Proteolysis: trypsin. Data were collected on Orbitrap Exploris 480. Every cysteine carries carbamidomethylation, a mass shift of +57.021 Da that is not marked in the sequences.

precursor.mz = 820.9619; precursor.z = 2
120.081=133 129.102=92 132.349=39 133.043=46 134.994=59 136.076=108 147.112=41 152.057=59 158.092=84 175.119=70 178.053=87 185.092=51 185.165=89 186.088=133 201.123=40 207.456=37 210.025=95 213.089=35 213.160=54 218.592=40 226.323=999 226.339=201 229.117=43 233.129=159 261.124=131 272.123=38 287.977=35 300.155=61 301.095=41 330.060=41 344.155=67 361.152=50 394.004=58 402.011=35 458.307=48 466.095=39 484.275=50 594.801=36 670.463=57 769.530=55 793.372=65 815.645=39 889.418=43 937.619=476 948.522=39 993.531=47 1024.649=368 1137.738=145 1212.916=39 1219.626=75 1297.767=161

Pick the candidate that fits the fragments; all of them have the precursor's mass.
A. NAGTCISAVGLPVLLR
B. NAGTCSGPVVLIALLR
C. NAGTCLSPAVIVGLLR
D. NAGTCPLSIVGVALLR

C
Matching b and y ions: 7 for A, 5 for B, 10 for C and 5 for D.

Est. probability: 0.99
Ion assignments: 133.043 (imm. C(cam)), 158.092 (a2+), 175.119 (y1+), 186.088 (b2+), 344.155 (b4+), 361.152 (internal CLS), 458.307 (y4+), 670.463 (y6+), 769.530 (y7+), 937.619 (y9+), 1024.649 (y10+), 1137.738 (y11+), 1297.767 (y12+)